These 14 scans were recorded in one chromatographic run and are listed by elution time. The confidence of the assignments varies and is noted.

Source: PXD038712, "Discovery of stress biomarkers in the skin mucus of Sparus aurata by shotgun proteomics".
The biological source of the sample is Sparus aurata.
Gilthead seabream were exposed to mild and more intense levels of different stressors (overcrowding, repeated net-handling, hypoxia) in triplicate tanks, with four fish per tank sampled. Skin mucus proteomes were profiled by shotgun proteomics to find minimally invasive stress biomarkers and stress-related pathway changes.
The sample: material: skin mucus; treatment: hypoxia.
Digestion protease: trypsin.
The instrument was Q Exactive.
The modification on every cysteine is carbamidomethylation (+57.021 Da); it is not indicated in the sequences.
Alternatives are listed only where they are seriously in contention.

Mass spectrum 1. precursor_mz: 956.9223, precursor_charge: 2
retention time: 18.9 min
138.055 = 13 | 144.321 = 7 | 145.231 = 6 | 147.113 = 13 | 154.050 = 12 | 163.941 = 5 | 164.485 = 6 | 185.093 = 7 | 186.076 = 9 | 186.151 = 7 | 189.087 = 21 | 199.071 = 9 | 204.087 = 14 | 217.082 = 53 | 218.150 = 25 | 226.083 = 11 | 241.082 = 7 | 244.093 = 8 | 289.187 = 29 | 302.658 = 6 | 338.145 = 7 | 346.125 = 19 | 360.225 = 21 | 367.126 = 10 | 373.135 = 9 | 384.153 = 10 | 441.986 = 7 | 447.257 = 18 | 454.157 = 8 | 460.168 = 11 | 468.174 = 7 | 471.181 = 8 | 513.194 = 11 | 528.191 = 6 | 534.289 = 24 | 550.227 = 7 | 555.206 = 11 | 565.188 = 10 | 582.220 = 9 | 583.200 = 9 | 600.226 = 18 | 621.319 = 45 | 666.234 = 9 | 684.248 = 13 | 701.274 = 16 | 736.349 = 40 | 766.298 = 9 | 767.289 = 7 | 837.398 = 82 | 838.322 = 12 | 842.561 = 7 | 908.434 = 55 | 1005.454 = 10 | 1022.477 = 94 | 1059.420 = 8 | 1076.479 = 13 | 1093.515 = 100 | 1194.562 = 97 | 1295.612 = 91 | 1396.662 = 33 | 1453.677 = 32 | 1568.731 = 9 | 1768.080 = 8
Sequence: SEENGTTTANATDSSSAAAK (0.99)
Peaks accounted for: 1093.52 is y12 | 1194.56 is y13 | 1022.48 is y11 | 1295.61 is y14 | 837.40 is y9 | 908.43 is y10 | 217.08 is b2 | 621.32 is y7 | 736.35 is y8 | 1396.66 is y15 | 1453.68 is y16 | 289.19 is y3 | 218.15 is y2 | 534.29 is y6 | 360.23 is y4 | 189.09 is a2 | 346.13 is b3 | 600.23 is b6-H2O | 447.26 is y5 | 701.27 is b7-H2O | 1076.48 is y12-NH3 | 147.11 is y1 | 226.08 is int(EN-H2O) | 460.17 is b4 | 1005.45 is y11-NH3 | 199.07 is b2-H2O | 373.14 is int(EEN) | 1059.42 is b11-NH3 | 244.09 is int(EN)

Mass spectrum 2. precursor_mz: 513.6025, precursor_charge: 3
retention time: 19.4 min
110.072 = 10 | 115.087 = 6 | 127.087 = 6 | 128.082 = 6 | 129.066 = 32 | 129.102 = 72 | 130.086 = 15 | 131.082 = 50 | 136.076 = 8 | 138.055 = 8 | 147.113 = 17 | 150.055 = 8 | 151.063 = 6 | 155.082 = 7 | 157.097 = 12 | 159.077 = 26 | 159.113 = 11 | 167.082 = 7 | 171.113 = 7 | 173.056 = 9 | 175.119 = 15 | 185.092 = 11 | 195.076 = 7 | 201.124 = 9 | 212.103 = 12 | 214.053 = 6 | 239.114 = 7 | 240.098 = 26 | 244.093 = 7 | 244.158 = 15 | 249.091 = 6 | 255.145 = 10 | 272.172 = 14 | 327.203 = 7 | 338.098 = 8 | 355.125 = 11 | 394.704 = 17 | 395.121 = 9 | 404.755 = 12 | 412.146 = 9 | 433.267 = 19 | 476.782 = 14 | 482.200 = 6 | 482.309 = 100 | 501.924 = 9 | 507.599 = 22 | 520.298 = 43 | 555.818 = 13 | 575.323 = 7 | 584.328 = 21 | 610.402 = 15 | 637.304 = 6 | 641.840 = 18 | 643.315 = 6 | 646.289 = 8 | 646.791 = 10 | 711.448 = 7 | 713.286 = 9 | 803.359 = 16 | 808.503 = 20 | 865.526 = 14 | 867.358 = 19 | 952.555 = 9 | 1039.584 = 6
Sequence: QQDGASSGPTKPLPR (0.99)
Peaks accounted for: 482.31 is y4 | 131.08 is int(AS-CO) | 520.30 is y10++ | 129.07 is int(GA) | 159.08 is int(AS) | 240.10 is b2-NH3 | 507.60 is parent-H2O+++ | 584.33 is y12++ | 808.50 is y7 | 433.27 is y8++ | 641.84 is y13++ | 175.12 is y1 | 610.40 is y5 | 476.78 is y9++ | 865.53 is y8 | 272.17 is y2 | 555.82 is y11++ | 404.76 is y7++ | 355.13 is b3-NH3 | 255.15 is y2-NH3 | 952.56 is y9 | 713.29 is b8-H2O | 173.06 is int(DG) | 412.15 is b4-NH3 | 327.20 is int(PTK) | 575.32 is y12-H2O++ | 239.11 is b2-H2O | 244.09 is int(QD) | 711.45 is y6 | 155.08 is int(GP) | 1039.58 is y10 | 127.09 is int(GP-CO) | 482.20 is b5-H2O

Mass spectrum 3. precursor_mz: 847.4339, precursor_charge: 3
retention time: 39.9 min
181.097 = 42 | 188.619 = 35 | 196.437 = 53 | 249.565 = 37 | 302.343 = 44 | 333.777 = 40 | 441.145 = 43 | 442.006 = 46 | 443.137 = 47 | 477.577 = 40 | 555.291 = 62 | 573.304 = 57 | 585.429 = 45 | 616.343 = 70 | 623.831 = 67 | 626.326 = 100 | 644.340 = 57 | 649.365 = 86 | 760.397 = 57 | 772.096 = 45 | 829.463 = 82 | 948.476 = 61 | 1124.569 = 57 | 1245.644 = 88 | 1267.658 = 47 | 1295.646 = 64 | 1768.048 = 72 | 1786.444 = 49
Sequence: LSVSEEPPLHRVTTGPPSTDHQR (0.45) or TASGSPRPAGRAGQPTVTSGSPMAAVK at M+1 (0.15)
Peaks accounted for for the first candidate: 1245.64 is b11 | 1295.65 is y12 | 948.48 is y17++

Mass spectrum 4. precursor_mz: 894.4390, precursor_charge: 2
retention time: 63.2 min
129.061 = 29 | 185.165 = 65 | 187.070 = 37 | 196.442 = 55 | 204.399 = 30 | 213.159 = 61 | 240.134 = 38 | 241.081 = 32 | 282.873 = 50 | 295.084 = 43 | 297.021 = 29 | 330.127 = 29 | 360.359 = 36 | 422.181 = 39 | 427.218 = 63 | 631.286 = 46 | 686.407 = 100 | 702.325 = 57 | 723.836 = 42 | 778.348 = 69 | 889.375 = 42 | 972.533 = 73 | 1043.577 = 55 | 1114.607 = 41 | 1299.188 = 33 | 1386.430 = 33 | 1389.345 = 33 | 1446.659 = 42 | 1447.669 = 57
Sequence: LVEPSENLQENICSR (0.90)
Peaks accounted for: 778.35 is y6 | 185.17 is a2 | 213.16 is b2 | 1447.67 is y12 isotope | 723.84 is y12++ | 1446.66 is y12 | 889.38 is y7-NH3 | 422.18 is y3

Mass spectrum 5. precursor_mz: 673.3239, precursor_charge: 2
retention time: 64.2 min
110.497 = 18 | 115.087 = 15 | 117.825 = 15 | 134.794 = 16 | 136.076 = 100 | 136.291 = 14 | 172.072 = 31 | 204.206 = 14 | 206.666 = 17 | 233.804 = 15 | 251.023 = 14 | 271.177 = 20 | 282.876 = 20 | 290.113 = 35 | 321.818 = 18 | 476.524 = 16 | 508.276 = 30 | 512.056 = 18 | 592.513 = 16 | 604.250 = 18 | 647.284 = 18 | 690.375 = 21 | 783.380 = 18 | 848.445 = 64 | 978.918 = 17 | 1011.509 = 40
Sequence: GNYYGTSLDSIR (0.90)
Peaks accounted for: 136.08 is imm Y | 848.45 is y8 | 1011.51 is y9 | 172.07 is b2 | 690.38 is y6 | 271.18 is y2-NH3

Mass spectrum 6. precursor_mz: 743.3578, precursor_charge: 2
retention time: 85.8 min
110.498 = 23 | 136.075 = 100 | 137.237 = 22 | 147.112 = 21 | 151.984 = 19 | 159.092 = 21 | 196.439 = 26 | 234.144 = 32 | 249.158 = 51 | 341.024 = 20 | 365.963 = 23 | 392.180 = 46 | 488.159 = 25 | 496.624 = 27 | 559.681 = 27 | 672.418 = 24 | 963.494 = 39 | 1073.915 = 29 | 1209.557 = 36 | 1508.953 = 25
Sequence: YLDMSVSDEVISK (0.90)
Peaks accounted for: 136.08 is imm Y | 249.16 is a2 | 392.18 is b3 | 963.49 is y9 | 1209.56 is y11 | 234.14 is y2 | 147.11 is y1

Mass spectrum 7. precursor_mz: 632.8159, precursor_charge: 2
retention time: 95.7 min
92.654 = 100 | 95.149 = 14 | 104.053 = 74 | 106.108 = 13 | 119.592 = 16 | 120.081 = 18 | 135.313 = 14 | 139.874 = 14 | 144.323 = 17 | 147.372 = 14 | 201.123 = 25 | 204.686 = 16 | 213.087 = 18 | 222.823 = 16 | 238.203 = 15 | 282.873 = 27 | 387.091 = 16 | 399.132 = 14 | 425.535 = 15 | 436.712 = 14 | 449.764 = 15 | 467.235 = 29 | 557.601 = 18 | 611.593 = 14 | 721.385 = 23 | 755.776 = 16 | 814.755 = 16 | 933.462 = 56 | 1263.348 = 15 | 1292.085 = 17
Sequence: ISMPDVDFNVK (0.90)
Peaks accounted for: 104.05 is imm M | 933.46 is y8 | 467.24 is y8++ | 201.12 is b2 | 721.39 is y6 | 120.08 is imm F

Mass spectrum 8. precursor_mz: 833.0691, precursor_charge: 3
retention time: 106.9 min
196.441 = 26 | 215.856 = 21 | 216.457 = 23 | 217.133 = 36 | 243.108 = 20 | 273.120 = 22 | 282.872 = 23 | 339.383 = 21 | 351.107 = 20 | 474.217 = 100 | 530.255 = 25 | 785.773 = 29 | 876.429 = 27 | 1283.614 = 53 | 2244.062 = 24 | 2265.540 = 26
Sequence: ANSITLCPGATQPFYTTSLPDDK (0.60)
Peaks accounted for: 474.22 is y4 | 1283.61 is y11 | 876.43 is y8 | 273.12 is b3

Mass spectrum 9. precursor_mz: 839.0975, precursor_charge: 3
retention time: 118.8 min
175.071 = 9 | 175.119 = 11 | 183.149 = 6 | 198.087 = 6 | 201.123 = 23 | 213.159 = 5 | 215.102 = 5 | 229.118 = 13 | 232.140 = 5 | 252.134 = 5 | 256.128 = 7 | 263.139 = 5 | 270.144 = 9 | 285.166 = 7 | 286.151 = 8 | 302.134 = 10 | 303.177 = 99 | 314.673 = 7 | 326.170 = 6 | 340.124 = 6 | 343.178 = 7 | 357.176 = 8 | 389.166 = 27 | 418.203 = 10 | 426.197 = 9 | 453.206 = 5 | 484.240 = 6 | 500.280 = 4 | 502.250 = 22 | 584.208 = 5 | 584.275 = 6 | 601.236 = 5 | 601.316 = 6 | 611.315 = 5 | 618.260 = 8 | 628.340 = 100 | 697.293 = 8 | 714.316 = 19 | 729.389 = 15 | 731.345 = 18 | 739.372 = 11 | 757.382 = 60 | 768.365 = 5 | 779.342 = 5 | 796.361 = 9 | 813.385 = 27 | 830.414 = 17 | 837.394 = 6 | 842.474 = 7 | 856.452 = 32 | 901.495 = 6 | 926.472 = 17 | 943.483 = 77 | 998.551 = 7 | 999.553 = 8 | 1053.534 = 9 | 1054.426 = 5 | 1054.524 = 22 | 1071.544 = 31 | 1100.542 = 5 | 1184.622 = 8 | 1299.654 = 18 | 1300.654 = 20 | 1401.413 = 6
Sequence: FNQNNLVISSVDIQSVEPIDQR (0.99)
Peaks accounted for: 628.34 is y5 | 303.18 is y2 | 757.38 is y6 | 856.45 is y7 | 1071.54 is y9 | 813.39 is b7-NH3 | 389.17 is int(SSVD) | 201.12 is int(IS) | 1300.65 is y11 isotope | 714.32 is b6-NH3 | 731.35 is b6 | 1299.65 is y11 | 830.41 is b7 | 926.47 is b8-NH3 | 229.12 is int(DI) | 739.37 is y6-H2O | 175.12 is y1 | 302.13 is int(SVD) | 418.20 is y3 | 175.07 is int(SS) | 1053.53 is y9-H2O | 357.18 is int(DIQ) | 1184.62 is y10 | 286.15 is y2-NH3 | 618.26 is b5 | 285.17 is y2-H2O | 314.67 is y5++ | 326.17 is int(VEP) | 611.32 is y5-NH3 | 1100.54 is b10-NH3 | 601.24 is b5-NH3 | 213.16 is int(LV) | 215.10 is int(VD)

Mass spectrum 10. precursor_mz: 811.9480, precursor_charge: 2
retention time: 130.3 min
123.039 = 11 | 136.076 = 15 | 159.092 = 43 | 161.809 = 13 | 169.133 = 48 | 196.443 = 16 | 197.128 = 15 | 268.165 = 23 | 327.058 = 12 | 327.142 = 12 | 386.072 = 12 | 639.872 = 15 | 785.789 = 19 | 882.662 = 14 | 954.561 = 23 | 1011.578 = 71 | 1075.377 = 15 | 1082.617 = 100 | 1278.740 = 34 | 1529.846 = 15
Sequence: ASWPVAGPVDEILIR (0.90)
Peaks accounted for: 1082.62 is y10 | 1011.58 is y9 | 169.13 is int(PV-CO) | 159.09 is imm W | 1278.74 is y12 | 268.17 is int(PVA) | 954.56 is y8 | 639.87 is y12++ | 197.13 is int(PV) | 327.14 is b3-H2O

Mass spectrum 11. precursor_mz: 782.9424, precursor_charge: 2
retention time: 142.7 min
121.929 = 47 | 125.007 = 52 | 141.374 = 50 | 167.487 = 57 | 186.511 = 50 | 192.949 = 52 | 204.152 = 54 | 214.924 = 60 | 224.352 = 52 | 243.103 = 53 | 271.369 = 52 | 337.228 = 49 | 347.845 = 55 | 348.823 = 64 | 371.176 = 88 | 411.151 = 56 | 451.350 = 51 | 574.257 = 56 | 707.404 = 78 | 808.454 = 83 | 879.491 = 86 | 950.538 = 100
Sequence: MGLSLLAATIGGGLYK (0.90)
Peaks accounted for: 950.54 is y10 | 371.18 is b4-H2O | 879.49 is y9 | 808.45 is y8 | 707.40 is y7

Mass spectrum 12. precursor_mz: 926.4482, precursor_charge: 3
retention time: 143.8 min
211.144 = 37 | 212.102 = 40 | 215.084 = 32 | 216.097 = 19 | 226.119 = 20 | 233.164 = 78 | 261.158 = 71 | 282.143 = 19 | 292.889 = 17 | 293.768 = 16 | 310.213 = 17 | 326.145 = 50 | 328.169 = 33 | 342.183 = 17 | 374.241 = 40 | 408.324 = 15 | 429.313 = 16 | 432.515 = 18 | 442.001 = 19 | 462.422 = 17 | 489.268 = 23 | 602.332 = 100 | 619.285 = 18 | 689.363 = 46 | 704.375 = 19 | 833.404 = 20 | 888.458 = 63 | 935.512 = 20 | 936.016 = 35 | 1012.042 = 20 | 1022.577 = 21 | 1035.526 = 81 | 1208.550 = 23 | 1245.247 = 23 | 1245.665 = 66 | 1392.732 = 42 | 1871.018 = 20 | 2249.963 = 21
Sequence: FIIDGWSQMEPNNPLFAQSPMLNK (0.90)
Peaks accounted for: 602.33 is y5 | 1035.53 is y9 | 233.16 is a2 | 261.16 is b2 | 1245.67 is y11 | 888.46 is y8 | 326.15 is int(PNN) | 689.36 is y6 | 212.10 is int(PN) | 374.24 is b3 | 211.14 is int(PL) | 489.27 is b4 | 216.10 is int(SQ) | 342.18 is int(PML)

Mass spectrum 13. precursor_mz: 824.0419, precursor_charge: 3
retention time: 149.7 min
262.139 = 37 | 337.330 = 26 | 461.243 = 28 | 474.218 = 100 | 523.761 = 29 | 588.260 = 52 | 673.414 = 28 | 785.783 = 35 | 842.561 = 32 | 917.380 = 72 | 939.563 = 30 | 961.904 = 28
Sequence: GLIDSLMSYVQSCVAEENPDDK (0.60)
Peaks accounted for: 474.22 is y4 | 917.38 is y8 | 588.26 is y5 | 262.14 is y2

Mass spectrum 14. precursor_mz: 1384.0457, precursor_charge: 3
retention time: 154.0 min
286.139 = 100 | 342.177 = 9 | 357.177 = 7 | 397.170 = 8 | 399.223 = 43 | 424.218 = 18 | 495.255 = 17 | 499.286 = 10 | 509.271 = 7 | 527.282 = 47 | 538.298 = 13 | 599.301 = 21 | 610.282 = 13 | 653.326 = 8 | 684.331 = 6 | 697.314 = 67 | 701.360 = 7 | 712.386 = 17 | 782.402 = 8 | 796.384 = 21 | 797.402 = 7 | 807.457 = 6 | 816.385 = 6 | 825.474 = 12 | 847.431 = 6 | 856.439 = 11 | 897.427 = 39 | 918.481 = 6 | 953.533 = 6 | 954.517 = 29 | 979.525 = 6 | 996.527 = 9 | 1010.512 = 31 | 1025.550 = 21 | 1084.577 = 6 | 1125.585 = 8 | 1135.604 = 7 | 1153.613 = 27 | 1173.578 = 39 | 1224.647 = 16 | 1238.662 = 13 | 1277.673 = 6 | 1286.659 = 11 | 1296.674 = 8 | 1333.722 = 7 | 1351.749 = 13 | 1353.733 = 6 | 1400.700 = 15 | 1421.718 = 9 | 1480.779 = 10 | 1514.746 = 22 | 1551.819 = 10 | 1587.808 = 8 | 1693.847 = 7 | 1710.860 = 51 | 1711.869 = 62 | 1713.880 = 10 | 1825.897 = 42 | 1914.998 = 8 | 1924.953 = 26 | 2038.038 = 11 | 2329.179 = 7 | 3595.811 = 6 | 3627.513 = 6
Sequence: DGLLQPGTTLELLEAQAASGFIVDPVNNLYLTVSDAYNK (0.99)
Peaks accounted for: 286.14 is b3 | 697.31 is y6 | 1711.87 is y15 isotope | 1710.86 is y15 | 527.28 is b5 | 399.22 is b4 | 1825.90 is y16 | 1173.58 is y10 | 897.43 is y8 | 1010.51 is y9 | 1924.95 is y17 | 1514.75 is y13 | 599.30 is int(PGTTLE) | 796.38 is y7 | 424.22 is y3 | 495.26 is y4 | 1400.70 is y12 | 1238.66 is b12 | 610.28 is y5 | 538.30 is int(PVNNL) | 1351.75 is b13 | 1286.66 is y11 | 2038.04 is y18 | 499.29 is a5 | 1480.78 is b14 | 1551.82 is b15 | 342.18 is int(NNL) | 996.53 is b10 | 1125.59 is b11 | 782.40 is b8 | 1333.72 is b13-H2O | 357.18 is int(PGTT) | 2329.18 is y21 | 1693.85 is y15-NH3 | 509.27 is b5-H2O | 701.36 is int(PVNNLY) | 847.43 is y15-NH3++